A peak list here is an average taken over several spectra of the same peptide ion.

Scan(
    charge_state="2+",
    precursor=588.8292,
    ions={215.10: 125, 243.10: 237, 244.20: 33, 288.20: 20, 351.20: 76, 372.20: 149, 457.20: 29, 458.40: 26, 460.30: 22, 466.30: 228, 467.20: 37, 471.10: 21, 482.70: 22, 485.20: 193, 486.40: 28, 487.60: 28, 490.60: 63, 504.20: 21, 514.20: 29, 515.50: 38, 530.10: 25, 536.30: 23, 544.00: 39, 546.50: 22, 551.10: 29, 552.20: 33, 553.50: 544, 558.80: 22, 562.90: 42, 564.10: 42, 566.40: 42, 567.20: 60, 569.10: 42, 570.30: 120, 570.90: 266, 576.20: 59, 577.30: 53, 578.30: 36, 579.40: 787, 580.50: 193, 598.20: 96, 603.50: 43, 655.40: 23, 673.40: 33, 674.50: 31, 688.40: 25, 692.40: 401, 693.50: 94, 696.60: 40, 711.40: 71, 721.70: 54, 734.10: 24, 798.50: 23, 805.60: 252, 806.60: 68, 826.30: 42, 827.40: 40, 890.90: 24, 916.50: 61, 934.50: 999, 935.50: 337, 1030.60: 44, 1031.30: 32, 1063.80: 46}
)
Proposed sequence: IEELIIDGFK
Confidence in the match: 99%
Mods: none
Formula: C55H89N11O17
Calculated monoisotopic mass: 1175.6438 Da
Matched intensity: 68%
Source protein: Structural maintenance of chromosomes protein 2 (cut14, P41003)
Position in protein: 3-12
Organism: Schizosaccharomyces pombe
Stretches of unproven order: I1-E2, G8-F9
Fragment annotation: 215.10 a2, 243.10 b2, 351.20 y3, 372.20 b3, 457.20 a4, 466.30 y4, 485.20 b4, 486.40 b4 iso1, 570.30 a5, 579.40 y5, 580.50 y5 iso1, 598.20 b5, 692.40 y6, 693.50 y6 iso1, 711.40 b6, 798.50 a7, 805.60 y7, 806.60 y7 iso1, 916.50 y8-H2O, 934.50 y8, 935.50 y8 iso1, 1030.60 b9

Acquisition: The sample was sourced from Schizosaccharomyces pombe. Acquired with CID fragmentation. Expect fragment mass errors of up to 0.5 m/z.